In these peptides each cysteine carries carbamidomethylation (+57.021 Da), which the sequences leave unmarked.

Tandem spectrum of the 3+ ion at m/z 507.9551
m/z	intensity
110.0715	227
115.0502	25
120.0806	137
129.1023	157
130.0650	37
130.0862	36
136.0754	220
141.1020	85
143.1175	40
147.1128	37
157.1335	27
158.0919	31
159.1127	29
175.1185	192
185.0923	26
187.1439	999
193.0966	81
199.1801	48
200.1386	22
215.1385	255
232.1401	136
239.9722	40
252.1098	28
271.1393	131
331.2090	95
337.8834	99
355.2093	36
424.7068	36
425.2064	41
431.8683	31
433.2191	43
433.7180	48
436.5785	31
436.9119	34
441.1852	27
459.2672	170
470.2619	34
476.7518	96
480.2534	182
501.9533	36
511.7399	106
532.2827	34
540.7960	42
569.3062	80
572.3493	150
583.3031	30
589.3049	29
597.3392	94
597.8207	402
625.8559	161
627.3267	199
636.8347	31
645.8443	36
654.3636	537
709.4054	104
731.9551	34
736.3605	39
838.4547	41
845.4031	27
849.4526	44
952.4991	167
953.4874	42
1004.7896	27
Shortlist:
- TLLK(+114.04)NEHIQVGR	very high, 99%
Elemental formula: C65H112N22O20 | Theoretical neutral mass: 1520.8423 Da | Precursor error: +0.8 ppm | Intensity explained: 58% | Backbone bonds with an ion: 10 of 11 | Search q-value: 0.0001 | Protein match: DnaJ homolog subfamily C member 10 (Dnajc10, Q9DC23) | Stretches of unproven order: T1-L2
Peak identities:
110.07,immonium H
158.09,y1-NH3+
175.12,y1+
187.14,a2+
215.14,b2+
232.14,y2+
331.21,y3+
355.21,y6++
436.58,y10+++
436.91,y10+++ isotope
459.27,y4+
476.75,y8++
501.95,precursor-H2O+++
572.35,y5+
589.30,y9-NH3++
597.82,y9++
645.84,y10-NH3++
654.36,y10++
709.41,y6+
838.45,y7+
952.50,y8+

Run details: Sample organism: Mus musculus. Digested with trypsin. MS2 spectra: HCD, acquired on Q Exactive.